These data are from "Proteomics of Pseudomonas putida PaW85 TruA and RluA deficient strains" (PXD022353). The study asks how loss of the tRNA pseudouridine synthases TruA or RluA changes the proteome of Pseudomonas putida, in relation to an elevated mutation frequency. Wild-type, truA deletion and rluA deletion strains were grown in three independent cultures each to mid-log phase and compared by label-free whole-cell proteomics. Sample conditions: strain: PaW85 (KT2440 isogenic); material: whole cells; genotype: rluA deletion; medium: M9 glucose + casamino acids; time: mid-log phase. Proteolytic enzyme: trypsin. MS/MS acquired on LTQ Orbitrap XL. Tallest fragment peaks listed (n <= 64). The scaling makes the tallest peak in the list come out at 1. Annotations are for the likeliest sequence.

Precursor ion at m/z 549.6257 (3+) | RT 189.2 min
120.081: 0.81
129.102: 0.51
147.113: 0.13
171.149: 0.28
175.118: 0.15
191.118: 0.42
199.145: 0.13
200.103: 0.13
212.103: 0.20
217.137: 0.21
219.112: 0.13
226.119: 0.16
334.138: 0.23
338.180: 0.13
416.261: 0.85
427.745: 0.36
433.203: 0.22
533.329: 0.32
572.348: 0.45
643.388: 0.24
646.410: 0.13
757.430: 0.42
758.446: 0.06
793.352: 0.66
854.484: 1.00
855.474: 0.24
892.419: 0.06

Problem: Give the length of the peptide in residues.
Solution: It has 16 residues.

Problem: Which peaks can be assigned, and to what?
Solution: 175.12: y1 +R; 416.26: y4 +GLA; 572.35: y6 +GV; 643.39: y7 +A; 757.43: y8 +N; 854.48: y9 +P; 427.75: y9^2; 219.11: b2 +AF; 334.14: b3 +D; 191.12: a2; 200.10: internal-AQ; 212.10: internal-PN; 120.08: imm. F

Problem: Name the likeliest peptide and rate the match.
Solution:
1. AFDFAQLPNAGVGLAR, secure, 99%

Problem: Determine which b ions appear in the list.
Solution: b2 and b3.